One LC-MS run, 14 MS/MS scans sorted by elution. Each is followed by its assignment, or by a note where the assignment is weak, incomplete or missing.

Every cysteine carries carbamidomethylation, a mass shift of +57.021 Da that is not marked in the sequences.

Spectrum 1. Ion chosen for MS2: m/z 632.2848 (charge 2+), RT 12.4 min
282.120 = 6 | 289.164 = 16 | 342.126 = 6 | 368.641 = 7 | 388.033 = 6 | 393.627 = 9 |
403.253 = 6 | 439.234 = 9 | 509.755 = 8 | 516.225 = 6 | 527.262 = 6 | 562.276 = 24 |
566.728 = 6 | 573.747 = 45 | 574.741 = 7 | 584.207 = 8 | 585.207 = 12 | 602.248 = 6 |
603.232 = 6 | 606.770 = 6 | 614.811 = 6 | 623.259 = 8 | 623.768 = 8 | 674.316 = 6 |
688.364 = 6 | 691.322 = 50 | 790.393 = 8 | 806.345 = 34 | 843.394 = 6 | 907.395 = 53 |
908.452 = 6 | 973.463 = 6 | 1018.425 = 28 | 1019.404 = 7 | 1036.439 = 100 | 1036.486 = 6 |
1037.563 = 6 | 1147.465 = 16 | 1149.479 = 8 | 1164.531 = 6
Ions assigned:
289.164 y2
562.276 y4
573.747 y9-H2O++
623.768 prec-NH3++
691.322 y5
806.345 y6
907.395 y7
1018.425 y8-H2O
1019.404 y8-NH3
1036.439 y8
1147.465 y9-NH3
Best hit: VQETDECINR
Match confidence: 0.99
Formula: C49H82N16O21S
Calculated monoisotopic mass: 1262.5561 Da

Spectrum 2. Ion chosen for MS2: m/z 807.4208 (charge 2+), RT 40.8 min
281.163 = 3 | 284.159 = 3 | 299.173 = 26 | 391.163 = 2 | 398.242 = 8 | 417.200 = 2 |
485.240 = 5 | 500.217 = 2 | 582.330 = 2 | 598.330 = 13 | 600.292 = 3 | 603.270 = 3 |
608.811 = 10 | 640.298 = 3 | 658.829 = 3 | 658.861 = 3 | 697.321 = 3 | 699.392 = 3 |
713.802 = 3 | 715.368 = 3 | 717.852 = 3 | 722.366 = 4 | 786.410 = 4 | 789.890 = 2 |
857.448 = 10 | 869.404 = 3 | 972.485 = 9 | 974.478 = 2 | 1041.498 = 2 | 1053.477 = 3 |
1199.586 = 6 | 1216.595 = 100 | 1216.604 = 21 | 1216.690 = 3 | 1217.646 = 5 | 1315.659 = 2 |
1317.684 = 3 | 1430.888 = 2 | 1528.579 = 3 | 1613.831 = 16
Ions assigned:
281.163 b3-H2O
299.173 b3
398.242 b4
485.240 y4
598.330 y5
600.292 y11-NH3++
608.811 y11++
699.392 y6
722.366 y13++
786.410 y7
857.448 y8
972.485 y9
1199.586 y11-NH3
1216.595 y11
1315.659 y12
1613.831 prec
Best hit: VAQVPFDASTLHSNK
Match confidence: 0.99
Formula: C71H112N20O23
Calculated monoisotopic mass: 1612.8209 Da

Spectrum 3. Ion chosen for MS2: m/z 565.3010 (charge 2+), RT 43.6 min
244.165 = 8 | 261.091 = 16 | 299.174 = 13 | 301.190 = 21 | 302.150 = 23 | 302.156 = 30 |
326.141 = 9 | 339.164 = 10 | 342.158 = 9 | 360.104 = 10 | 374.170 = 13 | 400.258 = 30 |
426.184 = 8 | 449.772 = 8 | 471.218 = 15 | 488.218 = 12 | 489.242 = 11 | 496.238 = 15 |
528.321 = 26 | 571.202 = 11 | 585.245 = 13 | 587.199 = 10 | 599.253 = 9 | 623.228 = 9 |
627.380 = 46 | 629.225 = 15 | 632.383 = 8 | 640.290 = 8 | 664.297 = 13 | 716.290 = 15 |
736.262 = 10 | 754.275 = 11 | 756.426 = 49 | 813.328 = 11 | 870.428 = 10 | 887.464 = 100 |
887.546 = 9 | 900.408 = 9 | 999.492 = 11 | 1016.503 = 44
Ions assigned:
244.165 y2
261.091 internal EM
301.190 y3
374.170 b3
400.258 y4
488.218 internal MEVQ
528.321 y5
627.380 y6
756.426 y7
870.428 y8-NH3
887.464 y8
999.492 y9-NH3
1016.503 y9
Best hit: LEMEVQVGPK
Match confidence: 0.99
Formula: C49H84N12O16S
Calculated monoisotopic mass: 1128.5849 Da

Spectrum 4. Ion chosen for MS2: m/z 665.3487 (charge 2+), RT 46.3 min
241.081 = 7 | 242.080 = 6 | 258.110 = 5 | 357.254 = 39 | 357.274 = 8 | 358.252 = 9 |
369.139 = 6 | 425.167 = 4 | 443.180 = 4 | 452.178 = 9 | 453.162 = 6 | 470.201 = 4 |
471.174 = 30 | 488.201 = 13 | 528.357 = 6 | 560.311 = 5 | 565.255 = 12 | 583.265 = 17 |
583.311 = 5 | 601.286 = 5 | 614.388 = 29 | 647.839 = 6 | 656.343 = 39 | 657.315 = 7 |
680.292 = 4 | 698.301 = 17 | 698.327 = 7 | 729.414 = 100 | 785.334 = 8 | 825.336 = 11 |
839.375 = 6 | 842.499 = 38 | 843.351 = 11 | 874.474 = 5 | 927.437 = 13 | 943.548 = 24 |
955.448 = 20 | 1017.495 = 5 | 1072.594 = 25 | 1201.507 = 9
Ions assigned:
258.110 b3
369.139 b4-H2O
488.201 b5
583.265 b6-H2O
583.311 internal PAAEIT
601.286 b6
656.343 prec-H2O++
698.327 b7
729.414 y7
842.499 y8
943.548 y9
1072.594 y10
Best hit: ADAETLPAAEITK
Match confidence: 0.90
Formula: C57H96N14O22
Calculated monoisotopic mass: 1328.6824 Da

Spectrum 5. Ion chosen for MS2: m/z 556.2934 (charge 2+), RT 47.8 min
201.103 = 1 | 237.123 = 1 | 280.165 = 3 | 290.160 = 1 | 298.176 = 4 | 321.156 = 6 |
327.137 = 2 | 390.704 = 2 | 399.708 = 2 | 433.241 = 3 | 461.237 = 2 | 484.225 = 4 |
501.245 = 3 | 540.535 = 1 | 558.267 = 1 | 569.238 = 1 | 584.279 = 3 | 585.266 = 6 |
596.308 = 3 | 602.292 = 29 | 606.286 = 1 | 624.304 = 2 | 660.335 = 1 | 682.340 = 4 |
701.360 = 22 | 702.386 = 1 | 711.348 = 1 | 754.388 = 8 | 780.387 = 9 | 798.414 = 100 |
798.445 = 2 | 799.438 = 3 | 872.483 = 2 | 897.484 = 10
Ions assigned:
280.165 internal PVT-H2O
298.176 internal PVT
321.156 y2-NH3
390.704 y6-H2O++
399.708 y6++
461.237 internal PVTY
501.245 y3
584.279 y4-H2O
585.266 y4-NH3
602.292 y4
624.304 internal PVTYY
701.360 y5
798.414 y6
897.484 y7
Best hit: DVVPVTYYR
Match confidence: 0.99
Formula: C52H78N12O15
Calculated monoisotopic mass: 1110.5710 Da

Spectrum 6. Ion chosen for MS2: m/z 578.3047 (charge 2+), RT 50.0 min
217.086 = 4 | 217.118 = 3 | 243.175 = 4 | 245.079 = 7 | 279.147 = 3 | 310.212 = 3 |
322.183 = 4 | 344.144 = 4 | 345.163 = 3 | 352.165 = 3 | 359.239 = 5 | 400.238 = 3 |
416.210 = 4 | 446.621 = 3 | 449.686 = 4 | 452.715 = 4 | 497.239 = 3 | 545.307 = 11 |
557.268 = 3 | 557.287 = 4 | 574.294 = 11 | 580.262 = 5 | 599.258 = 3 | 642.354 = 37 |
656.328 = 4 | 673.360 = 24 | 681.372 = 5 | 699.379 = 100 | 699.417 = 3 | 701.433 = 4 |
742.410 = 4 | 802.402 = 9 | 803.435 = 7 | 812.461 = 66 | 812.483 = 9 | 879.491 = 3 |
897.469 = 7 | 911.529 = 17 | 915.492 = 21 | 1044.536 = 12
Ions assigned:
217.086 a2
245.079 b2
344.144 b3
359.239 y3
545.307 y5
642.354 y6
681.372 y7-H2O
699.379 y7
812.461 y8
911.529 y9
Best hit: DEVIGPADALR
Match confidence: 0.99
Formula: C49H82N14O18
Calculated monoisotopic mass: 1154.5932 Da

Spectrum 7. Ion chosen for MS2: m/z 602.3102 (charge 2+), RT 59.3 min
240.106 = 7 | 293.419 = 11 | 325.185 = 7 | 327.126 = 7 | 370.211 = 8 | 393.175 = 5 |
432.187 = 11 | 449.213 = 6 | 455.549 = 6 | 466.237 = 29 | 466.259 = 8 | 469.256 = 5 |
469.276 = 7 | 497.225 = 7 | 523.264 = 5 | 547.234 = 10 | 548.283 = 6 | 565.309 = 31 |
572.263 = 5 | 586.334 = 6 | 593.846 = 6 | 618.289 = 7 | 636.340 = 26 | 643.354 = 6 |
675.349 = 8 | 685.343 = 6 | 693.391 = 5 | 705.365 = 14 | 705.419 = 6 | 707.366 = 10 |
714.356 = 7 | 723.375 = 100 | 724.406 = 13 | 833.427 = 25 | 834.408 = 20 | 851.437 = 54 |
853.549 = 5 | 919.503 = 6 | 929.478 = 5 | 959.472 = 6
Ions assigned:
325.185 a3
449.213 y4-NH3
466.237 y4
548.283 y5-NH3
565.309 y5
636.340 y6
705.365 y7-H2O
723.375 y7
833.427 y8-H2O
834.408 y8-NH3
851.437 y8
Best hit: [Gln->pyro-Glu]-QQLQSAVSGFR
Match confidence: 0.99
Formula: C52H82N16O17
Calculated monoisotopic mass: 1202.6044 Da

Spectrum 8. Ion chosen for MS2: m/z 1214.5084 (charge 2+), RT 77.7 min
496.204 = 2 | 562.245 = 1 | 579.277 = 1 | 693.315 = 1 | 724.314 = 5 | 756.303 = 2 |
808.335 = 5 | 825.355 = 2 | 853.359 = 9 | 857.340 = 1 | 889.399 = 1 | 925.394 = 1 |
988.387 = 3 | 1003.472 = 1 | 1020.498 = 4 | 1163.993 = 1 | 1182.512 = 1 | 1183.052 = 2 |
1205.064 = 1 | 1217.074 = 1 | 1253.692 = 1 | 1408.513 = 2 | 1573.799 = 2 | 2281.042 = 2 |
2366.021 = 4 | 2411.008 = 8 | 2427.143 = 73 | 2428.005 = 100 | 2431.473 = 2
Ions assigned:
562.245 b5-NH3
579.277 b5
693.315 b6
756.303 y6
808.335 b7
857.340 y7
889.399 b8-H2O
988.387 y8
1003.472 b9-NH3
1020.498 b9
1163.993 y20++
1182.512 prec-CH4SO++
1408.513 y12
2428.005 prec
Best hit: TSYNLNDVLSEM[Oxidation]GMTDM[Oxidation]FGDR
Match confidence: 0.85
Also possible: none of these (0.15)
Formula: C99H154N26O39S3
Calculated monoisotopic mass: 2427.0029 Da

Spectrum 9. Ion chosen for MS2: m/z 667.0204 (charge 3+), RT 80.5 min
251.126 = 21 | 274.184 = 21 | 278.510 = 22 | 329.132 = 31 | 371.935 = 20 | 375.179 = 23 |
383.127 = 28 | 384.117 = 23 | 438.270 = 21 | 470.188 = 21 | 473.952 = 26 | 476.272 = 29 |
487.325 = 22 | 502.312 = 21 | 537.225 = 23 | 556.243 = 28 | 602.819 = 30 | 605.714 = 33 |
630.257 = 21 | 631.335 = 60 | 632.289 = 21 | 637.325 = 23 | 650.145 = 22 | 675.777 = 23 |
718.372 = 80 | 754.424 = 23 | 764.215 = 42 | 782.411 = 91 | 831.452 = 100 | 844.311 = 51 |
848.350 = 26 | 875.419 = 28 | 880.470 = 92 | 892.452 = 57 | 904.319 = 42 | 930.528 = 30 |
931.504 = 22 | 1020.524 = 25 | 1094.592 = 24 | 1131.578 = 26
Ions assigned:
274.184 y2
438.270 internal PLVQ
631.335 y5
875.419 y7-NH3
880.470 b8
892.452 y7
1020.524 y8
Best hit: VPLVQDEVVQNFEVEVR
Match confidence: 0.90
Formula: C89H143N23O29
Calculated monoisotopic mass: 1998.0422 Da

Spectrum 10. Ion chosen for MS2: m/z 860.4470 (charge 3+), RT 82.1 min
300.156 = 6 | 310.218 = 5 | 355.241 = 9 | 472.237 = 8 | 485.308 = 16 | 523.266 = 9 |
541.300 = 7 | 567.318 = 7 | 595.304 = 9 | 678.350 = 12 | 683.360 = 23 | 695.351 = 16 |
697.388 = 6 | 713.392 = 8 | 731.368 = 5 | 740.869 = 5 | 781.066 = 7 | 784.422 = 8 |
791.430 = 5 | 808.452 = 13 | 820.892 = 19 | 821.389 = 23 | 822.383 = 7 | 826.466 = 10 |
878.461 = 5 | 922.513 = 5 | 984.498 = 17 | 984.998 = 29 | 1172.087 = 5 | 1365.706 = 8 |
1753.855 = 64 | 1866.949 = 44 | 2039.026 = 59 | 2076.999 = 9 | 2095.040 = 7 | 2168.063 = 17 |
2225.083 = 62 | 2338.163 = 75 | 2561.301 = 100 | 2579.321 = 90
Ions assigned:
300.156 internal LGE
485.308 y5
541.300 b5
595.304 b6-NH3
683.360 y13++
697.388 y7
713.392 b7
740.869 y14++
784.422 y8
808.452 b8-H2O
820.892 y15++
821.389 y15++ 13C
826.466 b8
922.513 b9-NH3
984.498 y18++
984.998 y18++ 13C
1365.706 y13
1753.855 y16
1866.949 y17
2039.026 y19
2076.999 b19-H2O
2095.040 b19
2168.063 y20
2225.083 y21
2338.163 y22
2579.321 prec
Best hit: QLLGEATIICDPSLHFSPDPAGIK
Match confidence: 0.99
Formula: C115H183N29O36S
Calculated monoisotopic mass: 2578.3101 Da

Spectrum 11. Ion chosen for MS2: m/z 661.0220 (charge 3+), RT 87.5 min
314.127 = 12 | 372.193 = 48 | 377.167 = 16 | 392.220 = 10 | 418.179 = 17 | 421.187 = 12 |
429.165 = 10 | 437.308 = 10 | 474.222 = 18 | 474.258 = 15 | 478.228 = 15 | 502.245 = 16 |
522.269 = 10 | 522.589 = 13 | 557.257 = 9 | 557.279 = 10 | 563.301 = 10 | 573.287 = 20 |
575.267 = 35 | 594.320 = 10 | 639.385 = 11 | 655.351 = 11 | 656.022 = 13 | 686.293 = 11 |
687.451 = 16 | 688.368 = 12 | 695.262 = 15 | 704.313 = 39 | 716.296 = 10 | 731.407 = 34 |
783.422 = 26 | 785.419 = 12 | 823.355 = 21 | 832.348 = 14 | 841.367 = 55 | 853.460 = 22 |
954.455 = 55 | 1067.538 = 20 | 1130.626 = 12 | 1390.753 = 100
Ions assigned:
372.193 b3-NH3
377.167 y3
421.187 y7++
429.165 internal TPDD
474.222 y4
502.245 b4-H2O
557.257 y5-H2O
573.287 b5-H2O
575.267 y5
639.385 b11++
655.351 prec-NH3+++
686.293 y6-H2O
687.451 internal PLILLH
704.313 y6
731.407 y13++
783.422 b7-H2O
823.355 y7-H2O
841.367 y7
853.460 y15++
954.455 y8
1067.538 y9
1390.753 y12
Best hit: QFLMAPLILLHETPDDK
Match confidence: 0.99
Formula: C91H145N21O26S
Calculated monoisotopic mass: 1980.0390 Da

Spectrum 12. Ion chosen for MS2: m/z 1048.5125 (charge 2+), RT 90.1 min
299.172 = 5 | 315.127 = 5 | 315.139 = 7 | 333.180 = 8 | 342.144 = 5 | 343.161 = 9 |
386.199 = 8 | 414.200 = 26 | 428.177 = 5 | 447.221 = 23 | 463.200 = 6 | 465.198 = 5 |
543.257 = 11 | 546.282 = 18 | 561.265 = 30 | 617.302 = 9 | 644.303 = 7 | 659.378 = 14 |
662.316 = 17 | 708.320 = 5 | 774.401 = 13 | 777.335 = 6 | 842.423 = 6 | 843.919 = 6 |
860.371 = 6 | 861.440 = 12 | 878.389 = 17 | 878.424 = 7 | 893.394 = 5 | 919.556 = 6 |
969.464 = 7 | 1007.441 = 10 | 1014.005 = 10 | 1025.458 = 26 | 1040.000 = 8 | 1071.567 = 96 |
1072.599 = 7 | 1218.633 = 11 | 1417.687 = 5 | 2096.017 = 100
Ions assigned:
315.127 b4
333.180 y3
343.161 internal VNE
414.200 b5
447.221 y4
465.198 internal FTDT
543.257 b6-H2O
546.282 y5
561.265 b6
644.303 b7-H2O
659.378 y6
662.316 b7
774.401 y7
777.335 b8
860.371 b9-H2O
861.440 y8
878.389 b9
1007.441 b10-H2O
1025.458 b10
1040.000 prec-NH3++
1071.567 y10
1218.633 y11
1417.687 y13-NH3
2096.017 prec
Best hit: AADGVFTDTFPLSDIVNEGK
Match confidence: 0.99
Formula: C93H142N22O33
Calculated monoisotopic mass: 2095.0110 Da

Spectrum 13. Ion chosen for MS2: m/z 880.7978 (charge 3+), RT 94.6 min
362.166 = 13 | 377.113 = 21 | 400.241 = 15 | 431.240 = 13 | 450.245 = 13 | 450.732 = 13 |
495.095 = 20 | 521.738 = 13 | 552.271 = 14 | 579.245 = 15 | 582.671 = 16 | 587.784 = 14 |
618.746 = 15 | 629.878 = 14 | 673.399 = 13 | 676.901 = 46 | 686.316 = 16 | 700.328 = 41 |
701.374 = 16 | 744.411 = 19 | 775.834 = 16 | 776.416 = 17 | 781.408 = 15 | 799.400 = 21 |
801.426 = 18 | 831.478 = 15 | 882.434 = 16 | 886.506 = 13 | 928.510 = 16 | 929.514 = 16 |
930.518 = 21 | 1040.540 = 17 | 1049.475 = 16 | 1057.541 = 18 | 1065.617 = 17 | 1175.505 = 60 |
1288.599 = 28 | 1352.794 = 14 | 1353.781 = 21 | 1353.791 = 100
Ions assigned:
377.113 internal TCD
431.240 y8++
673.399 y6-NH3
676.901 y13++
686.316 internal PTCEVV
700.328 b6
799.400 b7
882.434 b8-H2O
1175.505 b10
1288.599 b11
1352.794 y13
Best hit: LPTCEVVTCDLPPVVVNGVFSPLK
Match confidence: 0.60
Also possible: none of these (0.40)

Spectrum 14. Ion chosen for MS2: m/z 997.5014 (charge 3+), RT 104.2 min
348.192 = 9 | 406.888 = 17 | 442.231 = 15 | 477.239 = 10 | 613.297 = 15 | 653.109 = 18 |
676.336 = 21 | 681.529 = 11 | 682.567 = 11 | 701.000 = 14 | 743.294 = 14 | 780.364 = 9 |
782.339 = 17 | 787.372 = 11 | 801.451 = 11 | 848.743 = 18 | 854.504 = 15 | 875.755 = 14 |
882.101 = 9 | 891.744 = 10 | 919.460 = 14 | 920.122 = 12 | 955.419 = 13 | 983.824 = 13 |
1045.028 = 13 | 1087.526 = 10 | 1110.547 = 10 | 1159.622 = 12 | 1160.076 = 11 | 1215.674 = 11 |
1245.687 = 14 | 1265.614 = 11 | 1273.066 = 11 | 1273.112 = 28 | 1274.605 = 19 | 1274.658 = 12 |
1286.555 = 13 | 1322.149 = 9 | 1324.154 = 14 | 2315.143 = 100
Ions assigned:
348.192 b3
676.336 b7
919.460 y27+++
1045.028 y20++
1322.149 y26++
2315.143 y22
Best hit: FSIVGGDPEGLFTIETGSNNHEGIISTAK
Match confidence: 0.60
Also possible: none of these (0.40)

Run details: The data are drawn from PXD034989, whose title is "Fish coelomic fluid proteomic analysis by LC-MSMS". The proteins had been digested by trypsin. The data come from timsTOF Pro.